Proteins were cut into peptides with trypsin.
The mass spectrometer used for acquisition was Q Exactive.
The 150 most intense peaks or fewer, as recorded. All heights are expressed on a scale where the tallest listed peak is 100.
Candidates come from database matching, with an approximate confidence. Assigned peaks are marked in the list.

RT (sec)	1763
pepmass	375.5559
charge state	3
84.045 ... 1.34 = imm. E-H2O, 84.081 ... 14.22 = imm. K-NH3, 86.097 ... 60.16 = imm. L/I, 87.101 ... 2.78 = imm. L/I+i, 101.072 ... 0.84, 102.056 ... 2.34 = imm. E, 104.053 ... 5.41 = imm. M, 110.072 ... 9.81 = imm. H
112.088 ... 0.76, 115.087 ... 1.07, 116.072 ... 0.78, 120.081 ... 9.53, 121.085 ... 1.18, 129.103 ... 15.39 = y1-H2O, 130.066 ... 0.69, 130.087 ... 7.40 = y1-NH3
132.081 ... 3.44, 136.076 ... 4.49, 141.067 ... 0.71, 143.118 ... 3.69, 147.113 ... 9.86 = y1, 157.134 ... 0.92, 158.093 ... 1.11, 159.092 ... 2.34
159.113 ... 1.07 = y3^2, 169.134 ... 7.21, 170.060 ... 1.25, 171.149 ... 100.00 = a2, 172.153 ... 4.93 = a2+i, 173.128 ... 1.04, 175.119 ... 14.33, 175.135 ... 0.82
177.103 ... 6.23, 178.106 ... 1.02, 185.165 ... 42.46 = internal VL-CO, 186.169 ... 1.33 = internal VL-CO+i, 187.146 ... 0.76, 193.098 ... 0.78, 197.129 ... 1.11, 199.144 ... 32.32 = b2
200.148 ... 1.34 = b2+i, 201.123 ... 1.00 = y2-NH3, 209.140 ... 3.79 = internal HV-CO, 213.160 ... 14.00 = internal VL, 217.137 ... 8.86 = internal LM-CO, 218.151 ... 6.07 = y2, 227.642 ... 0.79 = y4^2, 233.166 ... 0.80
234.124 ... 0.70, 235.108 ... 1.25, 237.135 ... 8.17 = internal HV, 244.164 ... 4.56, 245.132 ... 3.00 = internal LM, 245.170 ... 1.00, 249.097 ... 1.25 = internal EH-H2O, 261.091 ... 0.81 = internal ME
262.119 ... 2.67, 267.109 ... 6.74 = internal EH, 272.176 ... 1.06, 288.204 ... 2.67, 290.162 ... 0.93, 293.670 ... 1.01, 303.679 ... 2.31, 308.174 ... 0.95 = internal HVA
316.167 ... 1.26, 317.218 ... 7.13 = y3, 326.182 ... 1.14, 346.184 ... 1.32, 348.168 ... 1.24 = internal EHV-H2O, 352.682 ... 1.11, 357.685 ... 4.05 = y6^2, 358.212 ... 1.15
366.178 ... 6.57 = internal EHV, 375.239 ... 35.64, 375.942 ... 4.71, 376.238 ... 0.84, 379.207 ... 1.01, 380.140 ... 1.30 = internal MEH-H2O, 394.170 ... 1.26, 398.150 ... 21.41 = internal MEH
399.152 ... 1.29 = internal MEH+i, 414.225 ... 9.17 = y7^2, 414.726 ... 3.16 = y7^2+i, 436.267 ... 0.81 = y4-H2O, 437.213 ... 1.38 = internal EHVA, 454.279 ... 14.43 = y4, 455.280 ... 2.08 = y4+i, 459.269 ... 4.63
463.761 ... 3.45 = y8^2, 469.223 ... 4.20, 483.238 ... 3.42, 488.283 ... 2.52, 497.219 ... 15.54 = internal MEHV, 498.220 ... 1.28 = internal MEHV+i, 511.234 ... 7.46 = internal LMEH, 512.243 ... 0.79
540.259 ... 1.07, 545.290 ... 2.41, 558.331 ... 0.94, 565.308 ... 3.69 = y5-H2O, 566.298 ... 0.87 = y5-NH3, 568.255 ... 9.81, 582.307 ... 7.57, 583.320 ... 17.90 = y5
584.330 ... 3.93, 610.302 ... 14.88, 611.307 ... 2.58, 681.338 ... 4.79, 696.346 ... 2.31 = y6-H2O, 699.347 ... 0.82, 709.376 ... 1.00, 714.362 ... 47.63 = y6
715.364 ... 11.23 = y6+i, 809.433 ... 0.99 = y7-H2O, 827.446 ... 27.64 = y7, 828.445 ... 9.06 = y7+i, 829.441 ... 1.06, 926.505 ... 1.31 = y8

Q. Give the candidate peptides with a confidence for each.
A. VVVLMEHVAK (prob. 0.99)

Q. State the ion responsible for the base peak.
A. m/z 171.149: a2, the first 2 residues (VV), charge 1+, minus CO.